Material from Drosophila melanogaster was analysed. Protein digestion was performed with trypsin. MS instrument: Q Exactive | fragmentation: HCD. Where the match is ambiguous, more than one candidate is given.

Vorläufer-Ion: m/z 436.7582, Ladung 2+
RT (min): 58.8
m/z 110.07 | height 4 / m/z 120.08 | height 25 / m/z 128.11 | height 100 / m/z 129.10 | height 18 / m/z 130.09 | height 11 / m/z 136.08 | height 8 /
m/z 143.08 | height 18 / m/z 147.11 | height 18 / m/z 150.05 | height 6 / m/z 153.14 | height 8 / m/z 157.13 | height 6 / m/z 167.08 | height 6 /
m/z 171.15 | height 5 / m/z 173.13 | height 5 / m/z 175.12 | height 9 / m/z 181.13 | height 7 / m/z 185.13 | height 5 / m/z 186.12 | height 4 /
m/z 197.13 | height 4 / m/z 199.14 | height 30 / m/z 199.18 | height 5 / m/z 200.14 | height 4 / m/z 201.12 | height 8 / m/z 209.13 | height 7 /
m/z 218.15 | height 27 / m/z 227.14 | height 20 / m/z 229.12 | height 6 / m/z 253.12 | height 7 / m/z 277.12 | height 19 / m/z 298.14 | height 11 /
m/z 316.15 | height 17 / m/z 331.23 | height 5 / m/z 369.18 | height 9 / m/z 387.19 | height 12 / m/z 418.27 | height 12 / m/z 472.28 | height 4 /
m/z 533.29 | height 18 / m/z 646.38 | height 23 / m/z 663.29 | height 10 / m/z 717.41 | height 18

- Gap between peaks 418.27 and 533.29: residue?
  Gap of 115.02 observed, consistent with residue mass 115.03 for aspartate (D).

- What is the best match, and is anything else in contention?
  (ac)-LALDSIAK
Match confidence: fairly high, 85%

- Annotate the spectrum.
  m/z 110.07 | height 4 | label unknown / m/z 120.08 | height 25 | label unknown / m/z 128.11 | height 100 | label a1 / m/z 129.10 | height 18 | label y1-18 / m/z 130.09 | height 11 | label y1-17 / m/z 136.08 | height 8 | label unknown /
m/z 143.08 | height 18 | label unknown / m/z 147.11 | height 18 | label y1 / m/z 150.05 | height 6 | label unknown / m/z 153.14 | height 8 | label unknown / m/z 157.13 | height 6 | label AL-28 internal / m/z 167.08 | height 6 | label unknown /
m/z 171.15 | height 5 | label unknown / m/z 173.13 | height 5 | label unknown / m/z 175.12 | height 9 | label unknown / m/z 181.13 | height 7 | label unknown / m/z 185.13 | height 5 | label AL internal / m/z 186.12 | height 4 | label unknown /
m/z 197.13 | height 4 | label unknown / m/z 199.14 | height 30 | label a2 / m/z 199.18 | height 5 | label unknown / m/z 200.14 | height 4 | label y2-18 / m/z 201.12 | height 8 | label y2-17 / m/z 209.13 | height 7 | label b2-18 /
m/z 218.15 | height 27 | label y2 / m/z 227.14 | height 20 | label b2 / m/z 229.12 | height 6 | label LD internal / m/z 253.12 | height 7 | label unknown / m/z 277.12 | height 19 | label unknown / m/z 298.14 | height 11 | label LDS-18 internal /
m/z 316.15 | height 17 | label LDS internal / m/z 331.23 | height 5 | label y3 / m/z 369.18 | height 9 | label unknown / m/z 387.19 | height 12 | label ALDS internal / m/z 418.27 | height 12 | label y4 / m/z 472.28 | height 4 | label unknown /
m/z 533.29 | height 18 | label y5 / m/z 646.38 | height 23 | label y6 / m/z 663.29 | height 10 | label unknown / m/z 717.41 | height 18 | label y7

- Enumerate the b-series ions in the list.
  b2.

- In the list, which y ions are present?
  y1, y2, y3, y4, y5, y6 and y7.

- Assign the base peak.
  The peak at m/z 128.11 comes from a1, that is, the first residue (L), charge 1+, minus CO.